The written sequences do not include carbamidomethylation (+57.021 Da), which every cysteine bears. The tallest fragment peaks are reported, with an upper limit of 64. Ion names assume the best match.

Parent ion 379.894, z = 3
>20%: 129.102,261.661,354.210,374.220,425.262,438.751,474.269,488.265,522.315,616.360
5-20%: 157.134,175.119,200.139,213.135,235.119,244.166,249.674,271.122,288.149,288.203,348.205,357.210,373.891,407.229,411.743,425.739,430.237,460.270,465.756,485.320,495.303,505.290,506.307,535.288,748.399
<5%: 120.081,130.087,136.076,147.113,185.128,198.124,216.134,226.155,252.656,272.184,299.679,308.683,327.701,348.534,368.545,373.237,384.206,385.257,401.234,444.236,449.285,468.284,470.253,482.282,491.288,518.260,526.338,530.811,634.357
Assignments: y1 +R at 175.119, y2 +L at 288.203, y3 +H at 425.262, y3^2 at 213.135, y4 +P at 522.315, y4^2 at 261.661, b2 +MR at 288.149, b3 +I at 401.234, b4 +S at 488.265, b5 +K at 616.360, b5^2 at 308.683, b6^2 +P at 357.210, b7^2 +H at 425.739, b8^2 +L at 482.282, y4-NH3 at 505.290, y8-NH3^2 at 495.303, b2-NH3 at 271.122, b3-NH3 at 384.206, b4-H2O at 470.253, b5-H2O^2 at 299.679, b6-H2O^2 at 348.205, a3 at 373.237, a4 at 460.270, precursor-H2O^3 at 373.891, precursor-NH3^3 at 374.220, int SK-H2O at 198.124, int SK at 216.134, int KP at 226.155, int PH at 235.119, int RISK at 485.320
Candidate: MRISKPHLR
ID confidence: 99%
PTMs: none; Theoretical neutral mass: 1136.6601 Da; Matched intensity: 56%; Observed mass: 1136.660 Da

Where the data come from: The fragmentation method was HCD. No biological sample was used; the peptides were synthesised.